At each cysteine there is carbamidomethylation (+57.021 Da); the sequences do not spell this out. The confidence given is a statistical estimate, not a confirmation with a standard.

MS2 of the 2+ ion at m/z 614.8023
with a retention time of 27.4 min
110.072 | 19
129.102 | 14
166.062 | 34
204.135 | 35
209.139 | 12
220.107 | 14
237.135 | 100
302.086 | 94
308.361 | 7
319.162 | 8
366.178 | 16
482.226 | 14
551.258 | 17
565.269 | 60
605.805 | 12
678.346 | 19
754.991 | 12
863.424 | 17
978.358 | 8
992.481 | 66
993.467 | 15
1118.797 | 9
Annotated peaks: 237.135 b2, 565.269 y10++, 204.135 y2, 110.072 Imm-H, 678.346 y6, 863.424 y8, 551.258 b5, 366.178 b3, 129.102 y1-H2O, 482.226 y4, 209.139 a2, 319.162 y3
Proposed sequence: VHEGQPVYDGK
How sure: 99%
Modified residues: none
Chemical formula: C54H81N15O18
Theoretical neutral mass: 1227.5884 Da
Bonds covered: 7 of 10
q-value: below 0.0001
Protein: Thymidine kinase (tdk, A0A3Q8C9N2)
Residues: 156-166
Taxon: Liquorilactobacillus hordei
Precursor neutral mass: 1227.590 Da
Order not fixed by the main ion series: G4-Q5, P6-V7, G10-K11

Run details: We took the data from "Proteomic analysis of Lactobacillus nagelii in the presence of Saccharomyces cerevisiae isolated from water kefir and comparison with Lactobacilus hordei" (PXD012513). Recorded for this sample: organism: Liquorilactobacillus hordei; strain: TMW 1.1822; material: whole culture cells; treatment: none (single culture); time: 10 hour; medium: water kefir medium. enzyme=trypsin. Fragmentation by HCD; spectra measured on Q Exactive HF.